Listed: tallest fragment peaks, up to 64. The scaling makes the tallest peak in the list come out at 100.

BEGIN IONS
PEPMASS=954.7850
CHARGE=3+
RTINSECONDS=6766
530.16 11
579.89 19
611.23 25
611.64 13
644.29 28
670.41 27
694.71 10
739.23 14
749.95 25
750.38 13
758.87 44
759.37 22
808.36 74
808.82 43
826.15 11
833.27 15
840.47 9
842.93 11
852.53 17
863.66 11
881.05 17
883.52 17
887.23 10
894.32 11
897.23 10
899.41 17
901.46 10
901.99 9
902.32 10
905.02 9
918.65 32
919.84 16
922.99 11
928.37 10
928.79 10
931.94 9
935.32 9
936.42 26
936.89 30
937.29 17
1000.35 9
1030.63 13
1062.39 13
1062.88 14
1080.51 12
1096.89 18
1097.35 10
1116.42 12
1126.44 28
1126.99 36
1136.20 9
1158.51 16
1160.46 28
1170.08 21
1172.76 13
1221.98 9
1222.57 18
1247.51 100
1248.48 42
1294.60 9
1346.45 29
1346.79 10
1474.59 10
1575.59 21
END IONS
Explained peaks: y5+ = 611.23; y7+ = 739.23; y8+ = 899.41; y9+ = 1000.35; y10+ = 1160.46; y11+ = 1247.51; y13+ = 1474.59; y14+ = 1575.59; y16++ = 902.32; y19++ = 1096.89; y21++ = 1221.98; b3+ = 670.41; b7+ = 1158.51; b7++ = 579.89; b8++ = 644.29; b10++ = 758.87; b11++ = 808.36; b13++ = 931.94; b15++ = 1062.39; b17++ = 1126.99; b18++ = 1170.08; b12-H2O++ = 842.93; b13-H2O++ = 922.99; y11+ isotope = 1248.48
Leading candidate: [TMTpro]-DIHPEYVETQVSC[Carbamidomethyl]TC[Carbamidomethyl]GASFTTR
P(correct): 0.99
PTMs: a TMTpro tag on the N-terminus, carbamidomethylation on C13 and carbamidomethylation on C15 | Error: +1.6 ppm | Matched intensity: 50% | Bonds covered: 14 of 21 | Neutral mass: 2861.333 Da | Order taken from the database: I2-H3, P4-Y6, G16-A17, F19-R22

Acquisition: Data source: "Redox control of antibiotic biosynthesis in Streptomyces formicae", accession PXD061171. The sample originates from Streptomyces formicae. Experimental condition: material: whole-cell biomass; medium: SFM agar; time: 5 days growth. The enzyme used for digestion was trypsin. The spectra come from Orbitrap Eclipse, and fragmentation was by CID. MS2 resolution: low (0.5 m/z tolerance).